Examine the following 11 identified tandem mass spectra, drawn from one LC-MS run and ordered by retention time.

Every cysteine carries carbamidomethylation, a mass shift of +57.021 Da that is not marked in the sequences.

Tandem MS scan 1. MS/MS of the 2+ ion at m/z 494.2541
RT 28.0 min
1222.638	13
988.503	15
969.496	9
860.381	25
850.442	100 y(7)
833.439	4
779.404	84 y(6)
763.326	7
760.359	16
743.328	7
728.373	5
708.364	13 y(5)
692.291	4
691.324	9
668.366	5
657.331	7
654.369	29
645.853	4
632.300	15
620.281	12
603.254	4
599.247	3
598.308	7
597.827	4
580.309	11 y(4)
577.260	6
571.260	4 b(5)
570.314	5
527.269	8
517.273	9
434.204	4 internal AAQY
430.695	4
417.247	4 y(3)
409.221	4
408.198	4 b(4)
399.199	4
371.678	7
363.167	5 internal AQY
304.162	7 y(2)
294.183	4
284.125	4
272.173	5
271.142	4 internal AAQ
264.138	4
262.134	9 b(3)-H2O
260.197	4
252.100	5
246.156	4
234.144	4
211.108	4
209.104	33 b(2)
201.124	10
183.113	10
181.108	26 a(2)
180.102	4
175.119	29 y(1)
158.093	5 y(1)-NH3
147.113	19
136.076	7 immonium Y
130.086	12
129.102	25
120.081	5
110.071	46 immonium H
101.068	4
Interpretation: HAAQYIER
Match probability: 0.99
Other possibilities: n/a
Chemical formula: C43H66N14O13 | Calculated monoisotopic mass: 986.4934 Da | Matched intensity: 51% | Order not shown by the fragments: none
Probably mixed in: KPADWEDK/2 at m/z 494.74, with y(1) 147.113, y(4) 577.260, y(5) 692.291, y(6) 763.326, y(7) 860.381

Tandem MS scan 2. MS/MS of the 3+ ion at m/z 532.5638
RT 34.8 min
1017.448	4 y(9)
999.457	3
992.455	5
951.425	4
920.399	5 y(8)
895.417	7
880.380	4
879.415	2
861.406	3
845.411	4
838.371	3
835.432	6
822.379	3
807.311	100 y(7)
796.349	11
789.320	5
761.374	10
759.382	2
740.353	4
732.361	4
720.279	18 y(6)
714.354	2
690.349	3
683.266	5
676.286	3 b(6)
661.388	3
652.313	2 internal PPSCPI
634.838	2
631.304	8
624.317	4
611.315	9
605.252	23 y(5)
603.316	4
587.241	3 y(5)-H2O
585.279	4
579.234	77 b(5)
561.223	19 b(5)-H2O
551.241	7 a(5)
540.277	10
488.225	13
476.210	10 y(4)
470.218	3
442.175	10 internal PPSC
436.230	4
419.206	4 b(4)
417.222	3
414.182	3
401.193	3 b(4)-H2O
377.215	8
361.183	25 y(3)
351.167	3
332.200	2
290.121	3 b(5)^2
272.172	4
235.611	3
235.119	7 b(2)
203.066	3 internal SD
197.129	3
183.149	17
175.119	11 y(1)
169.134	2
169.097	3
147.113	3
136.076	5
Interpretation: HPPSCPISDEDGER
Match probability: 0.99
Other possibilities: n/a
Chemical formula: C64H98N20O26S | Calculated monoisotopic mass: 1594.6682 Da | Matched intensity: 61% | Order not shown by the fragments: H1-P2, P3-S4, G12-E13

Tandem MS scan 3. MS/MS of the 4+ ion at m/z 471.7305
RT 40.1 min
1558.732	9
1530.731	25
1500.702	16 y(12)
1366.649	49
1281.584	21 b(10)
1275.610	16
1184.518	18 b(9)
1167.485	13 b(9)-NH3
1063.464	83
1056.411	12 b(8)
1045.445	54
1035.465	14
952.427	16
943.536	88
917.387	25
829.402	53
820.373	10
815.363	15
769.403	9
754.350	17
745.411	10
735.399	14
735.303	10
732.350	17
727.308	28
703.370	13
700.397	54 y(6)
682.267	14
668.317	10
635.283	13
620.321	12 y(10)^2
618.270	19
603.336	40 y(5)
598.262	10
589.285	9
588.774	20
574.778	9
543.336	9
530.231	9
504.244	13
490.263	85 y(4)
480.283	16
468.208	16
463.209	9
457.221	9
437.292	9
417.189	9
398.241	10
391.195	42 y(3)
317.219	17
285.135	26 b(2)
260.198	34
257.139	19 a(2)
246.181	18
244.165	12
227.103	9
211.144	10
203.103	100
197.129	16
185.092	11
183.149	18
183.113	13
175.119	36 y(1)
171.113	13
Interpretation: HFVCTHCNKPIVSER
Match probability: 0.99
Other possibilities: n/a
Chemical formula: C80H126N26O23S2 | Calculated monoisotopic mass: 1882.8931 Da | Matched intensity: 27% | Order not shown by the fragments: H1-F2, C4-T5, H6-N8, S13-E14

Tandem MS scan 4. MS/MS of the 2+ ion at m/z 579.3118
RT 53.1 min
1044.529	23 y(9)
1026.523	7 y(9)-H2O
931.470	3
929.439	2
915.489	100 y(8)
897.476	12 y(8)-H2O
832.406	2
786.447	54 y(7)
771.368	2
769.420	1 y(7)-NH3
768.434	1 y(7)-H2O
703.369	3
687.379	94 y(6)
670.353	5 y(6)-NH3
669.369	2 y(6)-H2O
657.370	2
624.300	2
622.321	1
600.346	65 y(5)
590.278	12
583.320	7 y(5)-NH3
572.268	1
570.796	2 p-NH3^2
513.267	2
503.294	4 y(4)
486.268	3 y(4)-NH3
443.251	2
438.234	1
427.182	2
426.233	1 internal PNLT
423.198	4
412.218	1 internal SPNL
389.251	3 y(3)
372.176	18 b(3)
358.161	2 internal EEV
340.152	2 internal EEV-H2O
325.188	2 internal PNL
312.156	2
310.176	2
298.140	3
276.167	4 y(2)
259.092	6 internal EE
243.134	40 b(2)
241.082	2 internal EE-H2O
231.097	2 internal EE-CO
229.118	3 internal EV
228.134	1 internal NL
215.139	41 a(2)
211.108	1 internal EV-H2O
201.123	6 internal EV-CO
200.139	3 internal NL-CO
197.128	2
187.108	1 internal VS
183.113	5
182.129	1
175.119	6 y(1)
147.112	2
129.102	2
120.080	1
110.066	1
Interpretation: LEEVSPNLTR
Match probability: 0.99
Other possibilities: n/a
Chemical formula: C49H84N14O18 | Calculated monoisotopic mass: 1156.6088 Da | Matched intensity: 89% | Order not shown by the fragments: none

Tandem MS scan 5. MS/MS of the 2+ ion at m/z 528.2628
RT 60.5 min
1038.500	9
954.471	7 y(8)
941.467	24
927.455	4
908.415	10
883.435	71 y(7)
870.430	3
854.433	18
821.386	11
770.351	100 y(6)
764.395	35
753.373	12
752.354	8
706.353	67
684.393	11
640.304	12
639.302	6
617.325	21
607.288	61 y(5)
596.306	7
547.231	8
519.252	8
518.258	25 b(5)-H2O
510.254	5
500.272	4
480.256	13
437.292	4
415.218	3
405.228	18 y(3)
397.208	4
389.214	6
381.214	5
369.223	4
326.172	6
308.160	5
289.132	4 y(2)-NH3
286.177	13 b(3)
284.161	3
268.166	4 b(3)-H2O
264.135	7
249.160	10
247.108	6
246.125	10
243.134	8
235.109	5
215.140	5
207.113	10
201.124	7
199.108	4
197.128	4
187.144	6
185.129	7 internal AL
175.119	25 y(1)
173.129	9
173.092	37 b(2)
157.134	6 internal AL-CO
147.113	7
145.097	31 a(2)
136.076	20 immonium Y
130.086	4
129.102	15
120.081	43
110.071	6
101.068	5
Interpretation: TALYSDVMR
Match probability: 0.99
Other possibilities: n/a
Chemical formula: C45H74N12O15S | Calculated monoisotopic mass: 1054.5117 Da | Matched intensity: 46% | Order not shown by the fragments: S5-D6, V7-M8

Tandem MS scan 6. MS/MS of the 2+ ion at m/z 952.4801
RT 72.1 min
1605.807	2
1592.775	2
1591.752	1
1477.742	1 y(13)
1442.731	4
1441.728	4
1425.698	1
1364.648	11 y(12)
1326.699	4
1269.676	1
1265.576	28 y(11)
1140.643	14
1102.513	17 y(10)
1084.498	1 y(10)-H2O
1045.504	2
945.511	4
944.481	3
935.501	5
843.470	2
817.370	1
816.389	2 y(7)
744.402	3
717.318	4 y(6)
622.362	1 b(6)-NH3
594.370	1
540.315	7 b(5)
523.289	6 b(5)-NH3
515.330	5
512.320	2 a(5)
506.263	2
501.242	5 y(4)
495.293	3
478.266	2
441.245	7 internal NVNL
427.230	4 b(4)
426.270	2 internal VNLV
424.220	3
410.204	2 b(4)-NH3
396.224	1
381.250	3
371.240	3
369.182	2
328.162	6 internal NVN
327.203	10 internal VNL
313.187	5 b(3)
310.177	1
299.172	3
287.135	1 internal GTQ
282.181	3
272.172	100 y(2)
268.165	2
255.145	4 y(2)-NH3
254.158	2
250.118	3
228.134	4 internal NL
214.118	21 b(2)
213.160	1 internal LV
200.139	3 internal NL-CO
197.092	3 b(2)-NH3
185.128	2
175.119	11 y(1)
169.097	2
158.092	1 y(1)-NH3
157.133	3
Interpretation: VNVNLVYGTQVTDNDPR
Match probability: 0.99
Other possibilities: n/a
Chemical formula: C81H130N24O29 | Calculated monoisotopic mass: 1902.9436 Da | Matched intensity: 73% | Order not shown by the fragments: V1-N2, G8-Q10, T12-D13, N14-D15
Probably mixed in: AINYDGEPVTVNDQVIR/2 at m/z 951.98, with b(2) 185.128, b(3) 299.172, y(4) 515.330, y(6) 744.402, y(7) 843.470, y(10) 1140.643, y(11) 1269.676, y(12) 1326.699, y(13) 1441.728

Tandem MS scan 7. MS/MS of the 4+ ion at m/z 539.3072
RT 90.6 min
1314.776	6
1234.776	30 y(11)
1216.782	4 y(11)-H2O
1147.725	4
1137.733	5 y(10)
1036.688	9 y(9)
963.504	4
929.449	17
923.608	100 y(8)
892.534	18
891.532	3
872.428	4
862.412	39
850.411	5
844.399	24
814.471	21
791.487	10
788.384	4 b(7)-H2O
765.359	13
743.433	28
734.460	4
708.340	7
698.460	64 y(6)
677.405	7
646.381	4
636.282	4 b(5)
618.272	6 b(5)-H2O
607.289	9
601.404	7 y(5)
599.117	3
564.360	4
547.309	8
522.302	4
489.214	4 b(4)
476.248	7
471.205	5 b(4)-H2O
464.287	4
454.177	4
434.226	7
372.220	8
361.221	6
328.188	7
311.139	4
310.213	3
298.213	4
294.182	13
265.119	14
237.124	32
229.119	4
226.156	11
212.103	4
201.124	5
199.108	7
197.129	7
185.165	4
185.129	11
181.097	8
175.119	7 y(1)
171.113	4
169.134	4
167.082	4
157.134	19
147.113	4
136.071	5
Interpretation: QMQTFLGNPTIPKPSIILR
Match probability: 0.99
Other possibilities: n/a
Chemical formula: C98H164N26O26S | Calculated monoisotopic mass: 2153.2031 Da | Matched intensity: 35% | Order not shown by the fragments: Q1-T4, L6-N8, P12-K13, S15-L18
Probably mixed in: AILVDLEPGTMDSVR/3 at m/z 539.28, with b(2) 185.129, b(3) 298.213, y(3) 361.221, y(4) 476.248, y(5) 607.289, y(6) 708.340, y(7) 765.359, y(8) 862.412

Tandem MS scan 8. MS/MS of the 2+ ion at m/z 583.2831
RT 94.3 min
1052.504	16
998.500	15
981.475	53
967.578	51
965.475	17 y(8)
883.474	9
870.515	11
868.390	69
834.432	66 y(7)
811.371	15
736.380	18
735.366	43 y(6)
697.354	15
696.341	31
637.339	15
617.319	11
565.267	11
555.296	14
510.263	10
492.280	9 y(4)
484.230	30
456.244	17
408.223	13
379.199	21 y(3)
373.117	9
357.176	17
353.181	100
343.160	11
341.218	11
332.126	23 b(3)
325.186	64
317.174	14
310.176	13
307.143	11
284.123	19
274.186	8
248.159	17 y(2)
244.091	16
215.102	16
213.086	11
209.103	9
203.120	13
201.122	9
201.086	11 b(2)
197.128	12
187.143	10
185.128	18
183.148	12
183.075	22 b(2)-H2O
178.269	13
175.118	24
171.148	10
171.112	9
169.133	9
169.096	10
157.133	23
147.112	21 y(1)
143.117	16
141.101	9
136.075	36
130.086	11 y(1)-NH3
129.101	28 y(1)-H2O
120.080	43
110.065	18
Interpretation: (ac)-SAMVDQLMTK
Match probability: 0.99
Other possibilities: n/a
Chemical formula: C48H84N12O17S2 | Calculated monoisotopic mass: 1164.5519 Da | Matched intensity: 22% | Order not shown by the fragments: S1-A2, D5-Q6
Probably mixed in: LALGDWFTSR/2 at m/z 583.30, with y(1) 175.118, b(2) 185.128, y(4) 510.263, y(5) 696.341, y(6) 811.371, y(7) 868.390, y(8) 981.475, y(9) 1052.504

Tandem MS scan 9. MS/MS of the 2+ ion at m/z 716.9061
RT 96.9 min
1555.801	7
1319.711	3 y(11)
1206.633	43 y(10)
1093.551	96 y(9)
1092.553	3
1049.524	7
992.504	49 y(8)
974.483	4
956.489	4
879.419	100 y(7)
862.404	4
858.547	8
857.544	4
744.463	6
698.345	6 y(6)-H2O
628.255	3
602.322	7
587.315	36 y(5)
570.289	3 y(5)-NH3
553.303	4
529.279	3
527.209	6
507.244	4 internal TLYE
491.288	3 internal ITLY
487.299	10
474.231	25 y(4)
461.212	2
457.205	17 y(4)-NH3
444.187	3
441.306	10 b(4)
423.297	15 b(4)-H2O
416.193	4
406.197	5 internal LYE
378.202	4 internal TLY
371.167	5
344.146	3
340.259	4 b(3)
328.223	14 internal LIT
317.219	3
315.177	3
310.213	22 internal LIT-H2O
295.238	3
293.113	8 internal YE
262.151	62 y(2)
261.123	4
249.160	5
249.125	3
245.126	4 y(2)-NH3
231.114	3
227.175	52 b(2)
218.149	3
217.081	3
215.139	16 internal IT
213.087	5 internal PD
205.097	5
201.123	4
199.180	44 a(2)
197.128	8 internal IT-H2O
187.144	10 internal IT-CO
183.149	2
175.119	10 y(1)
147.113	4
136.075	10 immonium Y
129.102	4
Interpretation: LLITLYELPDSR
Match probability: 0.99
Other possibilities: n/a
Chemical formula: C66H109N15O20 | Calculated monoisotopic mass: 1431.7973 Da | Matched intensity: 83% | Order not shown by the fragments: Y6-E7, P9-D10
Probably mixed in: FGANAILGVSLAVAK/2 at m/z 715.92, with y(1) 147.113, b(2) 205.097, y(2) 218.149, y(3) 317.219, b(5) 461.212, y(8) 744.463, y(9) 857.544

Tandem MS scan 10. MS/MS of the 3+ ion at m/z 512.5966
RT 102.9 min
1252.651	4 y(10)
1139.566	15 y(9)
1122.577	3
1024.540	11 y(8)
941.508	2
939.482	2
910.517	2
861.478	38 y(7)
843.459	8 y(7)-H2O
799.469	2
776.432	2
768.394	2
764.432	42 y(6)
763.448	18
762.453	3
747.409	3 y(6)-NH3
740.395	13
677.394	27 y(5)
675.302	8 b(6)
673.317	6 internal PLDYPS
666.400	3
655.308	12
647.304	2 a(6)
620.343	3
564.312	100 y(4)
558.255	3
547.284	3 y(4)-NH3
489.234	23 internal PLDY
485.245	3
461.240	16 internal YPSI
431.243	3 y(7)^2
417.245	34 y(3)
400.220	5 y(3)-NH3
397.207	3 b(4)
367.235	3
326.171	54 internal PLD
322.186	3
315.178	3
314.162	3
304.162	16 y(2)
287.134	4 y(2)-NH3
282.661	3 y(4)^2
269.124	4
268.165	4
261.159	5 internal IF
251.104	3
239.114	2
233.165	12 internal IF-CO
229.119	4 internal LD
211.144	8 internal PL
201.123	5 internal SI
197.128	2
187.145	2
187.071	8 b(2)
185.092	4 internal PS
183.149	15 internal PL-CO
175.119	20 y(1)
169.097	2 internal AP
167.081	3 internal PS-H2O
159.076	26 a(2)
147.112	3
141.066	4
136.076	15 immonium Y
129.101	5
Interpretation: DAPLDYPSIFLER
Match probability: 0.99
Other possibilities: n/a
Chemical formula: C71H106N16O22 | Calculated monoisotopic mass: 1534.7668 Da | Matched intensity: 83% | Order not shown by the fragments: D1-A2

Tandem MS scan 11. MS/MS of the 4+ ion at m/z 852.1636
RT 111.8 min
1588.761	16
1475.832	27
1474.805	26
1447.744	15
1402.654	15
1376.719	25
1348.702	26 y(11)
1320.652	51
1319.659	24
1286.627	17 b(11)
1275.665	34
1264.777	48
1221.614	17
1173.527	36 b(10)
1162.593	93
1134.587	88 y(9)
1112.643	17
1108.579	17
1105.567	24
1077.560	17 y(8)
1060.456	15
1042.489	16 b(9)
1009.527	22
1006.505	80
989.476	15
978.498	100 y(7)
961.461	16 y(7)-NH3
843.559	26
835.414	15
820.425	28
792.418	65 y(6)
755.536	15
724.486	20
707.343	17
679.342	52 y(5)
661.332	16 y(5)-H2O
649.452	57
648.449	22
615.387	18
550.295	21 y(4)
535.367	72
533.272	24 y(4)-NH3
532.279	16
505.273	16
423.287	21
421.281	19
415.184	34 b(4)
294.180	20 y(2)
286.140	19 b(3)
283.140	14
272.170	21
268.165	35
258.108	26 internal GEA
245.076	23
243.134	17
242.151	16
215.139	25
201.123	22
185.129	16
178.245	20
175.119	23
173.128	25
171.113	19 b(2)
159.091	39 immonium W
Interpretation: GIDEIYVDHMLDGEAAAEGATLGVWLEQQFK
Match probability: 0.90
Other possibilities: n/a
Chemical formula: C152H229N37O50S | Calculated monoisotopic mass: 3404.6235 Da | Matched intensity: 35% | Order not shown by the fragments: G1-I2, I5-H9, D12-A20, T21-L22, F30-K31

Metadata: Recorded for this sample: organism: Cuerna striata; material: spermatostyles (pooled from several males); extract: SDS-PAGE gel slice, in-gel tryptic digest; fraction: gel slice 3. Digested with trypsin. Spectra from Orbitrap Fusion Lumos.